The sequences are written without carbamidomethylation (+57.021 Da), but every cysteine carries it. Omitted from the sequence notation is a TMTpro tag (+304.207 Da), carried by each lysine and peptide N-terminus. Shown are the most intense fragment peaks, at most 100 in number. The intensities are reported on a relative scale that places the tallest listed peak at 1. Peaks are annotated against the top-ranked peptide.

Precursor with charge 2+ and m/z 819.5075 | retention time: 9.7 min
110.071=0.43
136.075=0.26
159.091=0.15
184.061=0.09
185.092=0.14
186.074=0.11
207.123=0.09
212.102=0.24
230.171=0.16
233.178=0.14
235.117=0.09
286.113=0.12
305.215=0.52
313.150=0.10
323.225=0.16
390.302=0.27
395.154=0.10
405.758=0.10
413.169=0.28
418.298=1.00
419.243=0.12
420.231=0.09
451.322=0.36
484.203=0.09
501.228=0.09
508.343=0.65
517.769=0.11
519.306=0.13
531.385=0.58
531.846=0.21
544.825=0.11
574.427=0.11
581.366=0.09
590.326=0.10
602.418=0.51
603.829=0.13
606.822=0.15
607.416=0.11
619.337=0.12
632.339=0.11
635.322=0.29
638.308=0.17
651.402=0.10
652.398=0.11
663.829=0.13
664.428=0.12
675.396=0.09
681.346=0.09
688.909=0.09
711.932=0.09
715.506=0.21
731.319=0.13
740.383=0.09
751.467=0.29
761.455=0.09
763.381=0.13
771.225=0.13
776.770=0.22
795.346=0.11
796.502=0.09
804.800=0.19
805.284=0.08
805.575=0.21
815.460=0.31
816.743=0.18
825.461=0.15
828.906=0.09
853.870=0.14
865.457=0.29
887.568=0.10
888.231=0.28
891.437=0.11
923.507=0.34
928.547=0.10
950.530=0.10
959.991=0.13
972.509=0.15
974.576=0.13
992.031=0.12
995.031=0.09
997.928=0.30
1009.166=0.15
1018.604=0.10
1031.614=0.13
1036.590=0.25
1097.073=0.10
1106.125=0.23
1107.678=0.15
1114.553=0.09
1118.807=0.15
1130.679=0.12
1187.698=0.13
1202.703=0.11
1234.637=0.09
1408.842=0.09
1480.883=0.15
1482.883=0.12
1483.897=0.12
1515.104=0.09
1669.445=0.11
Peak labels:
tag ion 305.215
a1 390.302
b1 418.298
y1 451.322
y2 508.343
b2 531.385
a3 574.427
b3 602.418
y3 607.416
y4 664.428
b4 715.506
y5 751.467
b6 887.568
y7 923.507
b7 974.576
y8-H2O 1018.604
b8 1031.614
y8 1036.590
b9 1130.679
b10 1187.698
y10-H2O 1202.703
Peptide: LLALGDSGVGK (99%)
PTMs: only the fixed ones; Molecular formula: C61[13C]14H130N14[15N]4O21; Calculated monoisotopic mass: 1637.0009 Da; Precursor mass error: -0.3 ppm; Backbone bonds with an ion: 9 of 10; Organism: Homo sapiens; Stretches of unproven order: G5-D6

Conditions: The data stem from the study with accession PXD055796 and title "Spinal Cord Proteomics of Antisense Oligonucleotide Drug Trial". The material is from Homo sapiens. Sample details: run type: fraction series; material: spinal cord tissue; extract: high-pH reversed-phase peptide fraction; fraction: 23. Digested with trypsin. The instrument was Orbitrap Astral, and the fragmentation method was HCD.